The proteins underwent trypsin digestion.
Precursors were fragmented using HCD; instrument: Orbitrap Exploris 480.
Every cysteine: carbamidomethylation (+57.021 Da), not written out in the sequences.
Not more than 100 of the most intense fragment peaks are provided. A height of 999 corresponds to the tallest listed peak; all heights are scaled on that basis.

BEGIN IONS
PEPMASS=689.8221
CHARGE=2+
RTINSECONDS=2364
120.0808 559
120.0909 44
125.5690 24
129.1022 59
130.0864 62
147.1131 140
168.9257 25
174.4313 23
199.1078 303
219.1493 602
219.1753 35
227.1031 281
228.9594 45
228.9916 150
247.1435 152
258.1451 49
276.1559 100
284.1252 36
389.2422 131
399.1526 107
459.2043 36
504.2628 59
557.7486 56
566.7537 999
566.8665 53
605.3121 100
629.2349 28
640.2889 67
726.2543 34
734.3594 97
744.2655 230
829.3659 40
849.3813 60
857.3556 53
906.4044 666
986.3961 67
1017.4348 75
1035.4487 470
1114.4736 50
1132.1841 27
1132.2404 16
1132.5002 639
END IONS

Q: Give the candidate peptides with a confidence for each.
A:
1. VFPEGDETDLEK	firm

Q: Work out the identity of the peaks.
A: immonium F = 120.0808 | y1-H2O = 129.1022 | y1-NH3 = 130.0864 | y1 = 147.1131 | PE-CO internal = 199.1078 | a2 = 219.1493 | PE internal = 227.1031 | b2 = 247.1435 | y2-H2O = 258.1451 | y2 = 276.1559 | PEG internal = 284.1252 | y3 = 389.2422 | PEGD internal = 399.1526 | y4 = 504.2628 | y10-H2O²⁺ = 557.7486 | y10²⁺ = 566.7537 | y5 = 605.3121 | y11²⁺ = 640.2889 | y6 = 734.3594 | y7 = 849.3813 | b8-H2O = 857.3556 | y8 = 906.4044 | y9-H2O = 1017.4348 | y9 = 1035.4487 | y10-H2O = 1114.4736 | y10 = 1132.5002

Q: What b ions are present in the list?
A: b2.

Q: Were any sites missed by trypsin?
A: No missed sites.